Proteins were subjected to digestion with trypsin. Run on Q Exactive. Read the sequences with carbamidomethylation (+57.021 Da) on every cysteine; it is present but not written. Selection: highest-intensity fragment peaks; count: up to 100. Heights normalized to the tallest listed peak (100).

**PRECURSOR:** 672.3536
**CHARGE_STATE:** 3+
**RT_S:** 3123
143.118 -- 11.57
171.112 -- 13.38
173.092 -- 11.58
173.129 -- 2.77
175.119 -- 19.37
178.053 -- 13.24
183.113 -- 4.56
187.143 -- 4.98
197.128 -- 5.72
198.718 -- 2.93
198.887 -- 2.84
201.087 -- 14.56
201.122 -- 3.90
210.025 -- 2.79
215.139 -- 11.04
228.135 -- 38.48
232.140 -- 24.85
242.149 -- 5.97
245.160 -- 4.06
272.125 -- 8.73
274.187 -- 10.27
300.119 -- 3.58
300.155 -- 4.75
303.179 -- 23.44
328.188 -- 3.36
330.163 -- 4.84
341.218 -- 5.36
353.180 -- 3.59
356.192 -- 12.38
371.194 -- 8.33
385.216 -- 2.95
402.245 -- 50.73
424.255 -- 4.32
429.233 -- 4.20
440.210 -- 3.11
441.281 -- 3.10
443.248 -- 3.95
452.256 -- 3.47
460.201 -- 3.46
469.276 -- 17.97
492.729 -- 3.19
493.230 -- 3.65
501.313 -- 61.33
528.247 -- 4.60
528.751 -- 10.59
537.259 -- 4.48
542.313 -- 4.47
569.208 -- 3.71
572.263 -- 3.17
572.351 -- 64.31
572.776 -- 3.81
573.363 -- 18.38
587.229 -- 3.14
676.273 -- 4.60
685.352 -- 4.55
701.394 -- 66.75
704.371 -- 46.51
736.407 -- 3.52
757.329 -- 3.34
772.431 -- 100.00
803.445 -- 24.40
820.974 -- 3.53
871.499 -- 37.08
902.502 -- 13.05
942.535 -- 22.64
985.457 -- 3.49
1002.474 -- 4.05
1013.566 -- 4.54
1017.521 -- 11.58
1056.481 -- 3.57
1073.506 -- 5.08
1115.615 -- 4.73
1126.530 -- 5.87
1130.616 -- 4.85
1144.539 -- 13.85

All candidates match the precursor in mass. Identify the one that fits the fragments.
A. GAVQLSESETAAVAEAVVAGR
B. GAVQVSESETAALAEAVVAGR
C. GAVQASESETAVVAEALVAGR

A.

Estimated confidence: very strong
Assignments: 143.118 [internal AV-CO], 171.112 [internal AV], 173.092 [internal TA], 173.129 [internal LS-CO], 175.119 [y1], 183.113 [internal LS-H2O], 201.087 [internal AE], 201.122 [internal LS], 228.135 [b3], 232.140 [y2], 242.149 [internal QL], 272.125 [internal AEA], 300.155 [internal VAE], 303.179 [y3], 330.163 [internal LSE], 341.218 [internal VQL], 356.192 [b4], 371.194 [internal AVAE], 385.216 [y4-NH3], 402.245 [y4], 441.281 [a5], 469.276 [b5], 501.313 [y5], 572.351 [y6], 685.352 [b7], 701.394 [y7], 772.431 [y8], 871.499 [y9], 942.535 [y10], 985.457 [b10-NH3], 1002.474 [b10], 1013.566 [y11], 1056.481 [b11-NH3], 1073.506 [b11], 1126.530 [b12-H2O], 1144.539 [b12]